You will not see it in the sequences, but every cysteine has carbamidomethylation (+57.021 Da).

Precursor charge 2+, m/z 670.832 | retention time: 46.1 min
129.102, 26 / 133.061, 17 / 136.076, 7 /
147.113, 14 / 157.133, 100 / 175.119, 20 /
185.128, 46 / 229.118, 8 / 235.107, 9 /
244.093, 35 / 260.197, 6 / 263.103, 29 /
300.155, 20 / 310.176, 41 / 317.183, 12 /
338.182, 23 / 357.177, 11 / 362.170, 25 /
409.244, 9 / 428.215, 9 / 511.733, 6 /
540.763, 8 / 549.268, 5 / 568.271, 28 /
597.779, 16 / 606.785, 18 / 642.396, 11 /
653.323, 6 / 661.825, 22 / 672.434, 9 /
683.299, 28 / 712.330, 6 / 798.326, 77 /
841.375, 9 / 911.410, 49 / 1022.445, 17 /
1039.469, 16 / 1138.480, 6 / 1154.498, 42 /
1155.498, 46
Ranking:
* KDQQMADLILK with a calcium ion in place of two protons (+37.947 Da); the site is not settled - toss-up, 40%
Precursor neutral mass: 1339.649 Da
Peak identities:
129.10 → y1-H2O
147.11 → y1
260.20 → y2
597.78 → b10^2
606.79 → y10^2
661.83 → p-H2O^2
672.43 → y6

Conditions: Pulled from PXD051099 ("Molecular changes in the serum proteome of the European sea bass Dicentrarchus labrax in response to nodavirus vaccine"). The sample under study is from Dicentrarchus labrax. Recorded for this sample: material: blood serum. The protease used was trypsin. The instrument was Orbitrap Exploris 480.